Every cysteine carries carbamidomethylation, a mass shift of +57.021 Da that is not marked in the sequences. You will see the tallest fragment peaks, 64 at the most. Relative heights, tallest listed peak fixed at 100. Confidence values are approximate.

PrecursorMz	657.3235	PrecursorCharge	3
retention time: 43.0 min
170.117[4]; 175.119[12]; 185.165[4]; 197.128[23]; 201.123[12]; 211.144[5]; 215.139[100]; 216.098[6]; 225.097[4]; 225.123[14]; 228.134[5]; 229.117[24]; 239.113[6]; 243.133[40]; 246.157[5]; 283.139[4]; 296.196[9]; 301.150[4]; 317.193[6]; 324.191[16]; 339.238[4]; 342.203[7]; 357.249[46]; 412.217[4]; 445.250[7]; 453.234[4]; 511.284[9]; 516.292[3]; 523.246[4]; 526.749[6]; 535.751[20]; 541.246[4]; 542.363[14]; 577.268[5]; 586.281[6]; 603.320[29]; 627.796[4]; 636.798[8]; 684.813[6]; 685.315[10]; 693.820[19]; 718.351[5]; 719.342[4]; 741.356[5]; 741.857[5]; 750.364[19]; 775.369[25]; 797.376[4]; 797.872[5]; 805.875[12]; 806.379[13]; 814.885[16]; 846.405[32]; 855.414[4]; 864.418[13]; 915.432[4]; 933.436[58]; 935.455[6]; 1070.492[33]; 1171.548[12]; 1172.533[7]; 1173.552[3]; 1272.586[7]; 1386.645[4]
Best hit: ELVEINTTHSAGDSAQAAR [almost certain]
Modifications: none
Formula: C80H132N26O32
Protein match: Peptidase M20 dimerisation domain-containing protein (Rmet_3665, Q1LH39)
Taxon: Cupriavidus metallidurans
Residues the ladder does not order: E1-L2
Annotation:
215.14 → a2
933.44 → y10
243.13 → b2
1070.49 → y11
846.41 → y9
603.32 → y6
775.37 → y8
229.12 → VE internal
535.75 → y11++
750.36 → y15++
693.82 → y14++
814.89 → y16++
324.19 → b3-H2O
225.12 → b2-H2O
864.42 → y17++
806.38 → y16-NH3++
1171.55 → y12
805.88 → y16-H2O++
175.12 → y1
201.12 → VE-CO internal
685.32 → y14-NH3++
636.80 → y13++
342.20 → b3
1272.59 → y13
445.25 → y4
684.81 → y14-H2O++
526.75 → y11-H2O++
586.28 → y12++
317.19 → y3
216.10 → NT internal
239.11 → TH internal
718.35 → y7
228.13 → IN internal
577.27 → y12-H2O++
741.86 → y15-NH3++
741.36 → y15-H2O++
246.16 → y2
1386.65 → y14
627.80 → y13-H2O++
225.10 → HS internal
915.43 → y10-H2O
855.41 → y17-H2O++
453.23 → b4-H2O
516.29 → y5

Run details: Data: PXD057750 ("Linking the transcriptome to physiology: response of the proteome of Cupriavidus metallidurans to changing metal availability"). Source organism: Cupriavidus metallidurans CH34. The sample: medium: Tris-buffered mineral salt medium with sodium gluconate. Protease used: trypsin. Acquisition: HCD on Orbitrap Exploris 480.